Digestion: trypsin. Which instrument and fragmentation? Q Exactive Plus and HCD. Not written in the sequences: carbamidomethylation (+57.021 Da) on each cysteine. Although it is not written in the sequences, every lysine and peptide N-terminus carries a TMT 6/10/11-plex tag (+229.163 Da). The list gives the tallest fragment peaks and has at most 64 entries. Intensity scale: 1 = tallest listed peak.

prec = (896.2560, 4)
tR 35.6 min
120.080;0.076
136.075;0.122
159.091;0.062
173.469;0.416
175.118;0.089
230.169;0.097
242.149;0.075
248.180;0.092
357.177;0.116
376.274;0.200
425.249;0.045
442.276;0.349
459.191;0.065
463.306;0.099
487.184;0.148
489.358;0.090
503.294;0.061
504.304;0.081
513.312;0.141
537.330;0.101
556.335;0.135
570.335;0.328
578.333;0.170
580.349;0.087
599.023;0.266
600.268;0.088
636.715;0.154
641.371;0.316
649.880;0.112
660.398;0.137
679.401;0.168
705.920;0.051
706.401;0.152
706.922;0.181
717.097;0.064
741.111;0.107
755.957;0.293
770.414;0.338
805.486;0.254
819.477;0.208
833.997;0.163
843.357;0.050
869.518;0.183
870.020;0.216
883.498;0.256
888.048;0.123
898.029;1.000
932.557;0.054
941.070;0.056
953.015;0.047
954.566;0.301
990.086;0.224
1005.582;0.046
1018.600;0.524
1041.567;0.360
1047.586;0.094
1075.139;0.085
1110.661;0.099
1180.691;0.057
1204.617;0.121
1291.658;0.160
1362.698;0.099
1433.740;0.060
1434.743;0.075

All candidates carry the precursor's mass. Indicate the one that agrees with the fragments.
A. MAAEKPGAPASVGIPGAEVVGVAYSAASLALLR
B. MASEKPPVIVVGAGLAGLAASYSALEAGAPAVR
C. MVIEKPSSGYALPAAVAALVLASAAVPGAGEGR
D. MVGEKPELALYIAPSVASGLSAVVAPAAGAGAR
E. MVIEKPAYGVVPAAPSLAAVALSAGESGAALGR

MASEKPPVIVVGAGLAGLAASYSALEAGAPAVR, option B. Match counts for b and y ions: 2 for A, 25 for B, 2 for C, 2 for D and 2 for E.

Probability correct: 99%
Fragment ions: b14++ 898.03, b17++ 1018.60, y11 1041.57, y4 442.28, y8 770.41, y6 570.34, y7 641.37, b15++ 954.57, b10++ 755.96, y9 883.50, b11++ 805.49, b16++ 990.09, b13++ isotope 870.02, b13++ 869.52, b12++ 834.00, y13 1291.66, y5 513.31, imm. Y 136.08, y12 1204.62, b8++ 649.88, b19++ 1110.66, y14 1362.70, intact tag 230.17, y1 175.12, b18++ 1075.14, y15 isotope 1434.74, internal AGL 242.15, b5++ 503.29, y15 1433.74, b21-H2O++ 1180.69, b5 1005.58, y4-NH3 425.25